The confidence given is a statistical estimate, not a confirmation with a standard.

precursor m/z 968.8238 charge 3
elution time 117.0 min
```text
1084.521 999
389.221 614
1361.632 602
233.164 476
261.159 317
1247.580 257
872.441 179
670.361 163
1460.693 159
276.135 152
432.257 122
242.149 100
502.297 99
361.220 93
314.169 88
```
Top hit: LFQLAESLGGVESLVNYPDAMTHASVR
Confidence: probable, 90%
Modified residues: none; Chemical formula: C128H202N34O41S; Explained intensity: 100%; Bonds covered: 11 of 26; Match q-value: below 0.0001; Precursor neutral mass: 2903.450 Da; Order not shown by the fragments: L1-F2, A5-L14, P18-D19, A20-M21, T22-H23, S25-R27
Labelled peaks: 233.164 -> a2; 242.149 -> internal QL; 261.159 -> b2; 276.135 -> internal FQ; 314.169 -> internal LAE; 361.220 -> y3; 389.221 -> b3; 432.257 -> y4; 502.297 -> b4; 670.361 -> y6; 872.441 -> y8; 1084.521 -> y10; 1247.580 -> y11; 1361.632 -> y12; 1460.693 -> y13

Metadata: Sample: Microbacterium sp. LEw-1055. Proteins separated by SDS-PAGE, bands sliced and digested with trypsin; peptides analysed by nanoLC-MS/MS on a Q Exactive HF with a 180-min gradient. Sample details: strain: Viu22. Cleaved with trypsin. The mass spectrometer was Q Exactive HF.